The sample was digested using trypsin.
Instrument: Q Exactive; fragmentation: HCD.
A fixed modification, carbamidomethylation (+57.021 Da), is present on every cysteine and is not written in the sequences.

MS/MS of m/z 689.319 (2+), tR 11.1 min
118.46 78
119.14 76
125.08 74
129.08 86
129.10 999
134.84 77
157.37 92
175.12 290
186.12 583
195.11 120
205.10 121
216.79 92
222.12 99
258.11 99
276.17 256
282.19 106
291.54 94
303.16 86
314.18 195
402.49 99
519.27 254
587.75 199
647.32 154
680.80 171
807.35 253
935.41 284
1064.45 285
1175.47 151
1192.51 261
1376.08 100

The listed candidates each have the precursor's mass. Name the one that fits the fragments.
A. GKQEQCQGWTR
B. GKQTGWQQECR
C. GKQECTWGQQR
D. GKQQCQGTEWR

A, sequence GKQEQCQGWTR. The b and y ion matches total 10 for A, 5 for B, 6 for C and 5 for D.

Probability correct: 99%
Annotated peaks:
mz,ion
175.12,y1
186.12,b2
258.11,int(QE)
276.17,y2
314.18,b3
519.27,y4
587.75,y9-H2O++
647.32,y5
680.80,precursor-NH3++
807.35,y6
935.41,y7
1064.45,y8
1175.47,y9-NH3
1192.51,y9